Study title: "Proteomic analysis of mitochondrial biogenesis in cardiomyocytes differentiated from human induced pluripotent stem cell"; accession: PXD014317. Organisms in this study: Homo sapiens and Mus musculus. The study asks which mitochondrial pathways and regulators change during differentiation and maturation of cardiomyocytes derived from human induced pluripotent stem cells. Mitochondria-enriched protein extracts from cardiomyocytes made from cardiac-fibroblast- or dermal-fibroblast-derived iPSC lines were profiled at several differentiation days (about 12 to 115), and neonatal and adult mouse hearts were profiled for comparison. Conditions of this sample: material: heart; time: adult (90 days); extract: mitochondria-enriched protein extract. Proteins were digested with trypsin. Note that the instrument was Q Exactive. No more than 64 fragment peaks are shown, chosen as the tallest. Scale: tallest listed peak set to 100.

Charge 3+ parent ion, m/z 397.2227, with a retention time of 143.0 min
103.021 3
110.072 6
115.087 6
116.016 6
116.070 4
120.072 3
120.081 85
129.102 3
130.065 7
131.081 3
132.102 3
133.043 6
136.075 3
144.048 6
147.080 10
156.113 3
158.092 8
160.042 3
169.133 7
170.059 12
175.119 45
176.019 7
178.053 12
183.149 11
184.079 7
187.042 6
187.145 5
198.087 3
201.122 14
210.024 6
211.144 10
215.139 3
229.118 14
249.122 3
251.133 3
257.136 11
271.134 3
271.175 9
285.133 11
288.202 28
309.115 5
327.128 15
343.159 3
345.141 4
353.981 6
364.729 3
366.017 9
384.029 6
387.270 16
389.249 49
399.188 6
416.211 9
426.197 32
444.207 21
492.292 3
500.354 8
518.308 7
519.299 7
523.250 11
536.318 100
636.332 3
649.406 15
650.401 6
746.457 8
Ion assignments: 120.081 -> immonium F, 158.092 -> y1-NH3, 175.119 -> y1, 183.149 -> int PL-CO, 187.145 -> int TL-CO, 201.122 -> a2, 211.144 -> int PL, 215.139 -> int TL, 229.118 -> b2, 249.122 -> int FT, 271.175 -> y2-NH3, 288.202 -> y2, 343.159 -> b4, 345.141 -> int EGGT, 364.729 -> y6-H2O²⁺, 389.249 -> y3, 416.211 -> a5, 426.197 -> b5-H2O, 444.207 -> b5, 518.308 -> y4-H2O, 523.250 -> b6-H2O, 536.318 -> y4, 636.332 -> b7-H2O, 649.406 -> y5, 746.457 -> y6
Top candidate: VEGGTPLFTLR
Estimated confidence: 0.99
Modifications: none; Calculated mass: 1188.6503 Da; Order not shown by the fragments: V1-E2